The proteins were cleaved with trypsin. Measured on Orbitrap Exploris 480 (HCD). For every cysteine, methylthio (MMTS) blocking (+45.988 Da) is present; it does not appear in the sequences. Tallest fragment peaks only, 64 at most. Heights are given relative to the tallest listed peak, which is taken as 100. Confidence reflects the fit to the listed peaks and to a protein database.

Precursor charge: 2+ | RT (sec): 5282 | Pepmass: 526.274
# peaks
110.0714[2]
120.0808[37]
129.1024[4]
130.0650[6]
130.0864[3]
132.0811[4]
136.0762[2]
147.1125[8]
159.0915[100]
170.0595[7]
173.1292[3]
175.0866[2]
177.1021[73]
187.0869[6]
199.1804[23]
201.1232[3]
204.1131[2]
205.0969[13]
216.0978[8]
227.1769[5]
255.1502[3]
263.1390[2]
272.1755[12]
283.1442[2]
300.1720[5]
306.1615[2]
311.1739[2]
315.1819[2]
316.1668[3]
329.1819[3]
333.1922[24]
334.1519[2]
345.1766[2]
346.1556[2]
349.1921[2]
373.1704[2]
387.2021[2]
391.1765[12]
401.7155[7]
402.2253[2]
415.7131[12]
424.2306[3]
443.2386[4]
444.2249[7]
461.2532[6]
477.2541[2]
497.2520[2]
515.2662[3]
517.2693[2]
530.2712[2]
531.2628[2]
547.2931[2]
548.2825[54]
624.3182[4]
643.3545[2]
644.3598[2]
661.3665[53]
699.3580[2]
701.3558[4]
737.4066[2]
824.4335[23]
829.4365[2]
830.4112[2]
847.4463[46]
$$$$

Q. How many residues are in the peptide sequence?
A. Residue count: 8.

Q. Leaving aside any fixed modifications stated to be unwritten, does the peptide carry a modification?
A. Modifications to report: none.

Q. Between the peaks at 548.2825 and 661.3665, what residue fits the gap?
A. Here the gap is 113.0840, a match for leucine or isoleucine (L/I) with its residue mass of 113.0841.

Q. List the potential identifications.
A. GFWLSQWK
Reliability: 0.99
Next best: none close

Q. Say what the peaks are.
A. 120.0808 (imm F) | 129.1024 (y1-H2O) | 130.0864 (y1-NH3) | 147.1125 (y1) | 159.0915 (imm W) | 173.1292 (internal LS-CO) | 177.1021 (a2) | 187.0869 (b2-H2O) | 201.1232 (internal LS) | 205.0969 (b2) | 216.0978 (internal SQ) | 272.1755 (internal WL-CO) | 300.1720 (internal WL) | 311.1739 (internal LSQ-H2O) | 315.1819 (y2-H2O) | 316.1668 (y2-NH3) | 329.1819 (internal LSQ) | 333.1922 (y2) | 373.1704 (b3-H2O) | 387.2021 (internal WLS) | 391.1765 (b3) | 415.7131 (y6-NH3 2+) | 424.2306 (y6 2+) | 443.2386 (y3-H2O) | 444.2249 (y3-NH3) | 461.2532 (y3) | 517.2693 (p-H2O 2+) | 530.2712 (y4-H2O) | 548.2825 (y4) | 643.3545 (y5-H2O) | 661.3665 (y5) | 829.4365 (y6-H2O) | 847.4463 (y6)
Probably mixed in: LISLFQAMK (2+), giving 227.1769 (b2) | 349.1921 (y3) | 624.3182 (y5) | 737.4066 (y6) | 824.4335 (y7)